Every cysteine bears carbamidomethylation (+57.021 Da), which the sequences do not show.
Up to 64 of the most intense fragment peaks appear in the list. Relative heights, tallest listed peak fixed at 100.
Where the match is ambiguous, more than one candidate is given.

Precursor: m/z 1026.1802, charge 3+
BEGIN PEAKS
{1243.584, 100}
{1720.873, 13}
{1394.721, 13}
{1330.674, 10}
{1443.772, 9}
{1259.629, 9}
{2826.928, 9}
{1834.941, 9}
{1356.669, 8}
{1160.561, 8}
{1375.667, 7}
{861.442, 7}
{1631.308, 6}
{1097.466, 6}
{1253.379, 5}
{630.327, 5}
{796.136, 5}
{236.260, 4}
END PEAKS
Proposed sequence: AAAIAYAREGADVAINYLPAEEEDAQQVK
Estimated probability: 90%
Modifications: none; Calculated mass: 3075.5149 Da; Error: +1.3 ppm; Backbone bonds with an ion: 7 of 28; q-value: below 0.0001; Residues whose order the peaks leave open: A1-I4, A5-D12, N16-Y17, P19-K29
Assignments: 1243.584 y11, 1356.669 y12, 1375.667 y25^2, 1160.561 b12, 1259.629 b13, 630.327 b13^2, 1330.674 b14, 1443.772 b15, 1720.873 b17

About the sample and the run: Biological source: Salmonella enterica subsp. enterica serovar Typhimurium str. 14028S. Sample details: strain: 14028s (NCTC 12023); genotype: wild type; material: whole cell lysate; treatment: growth temperature 20 °C; medium: LB medium. Digested with trypsin. MS used: Q Exactive.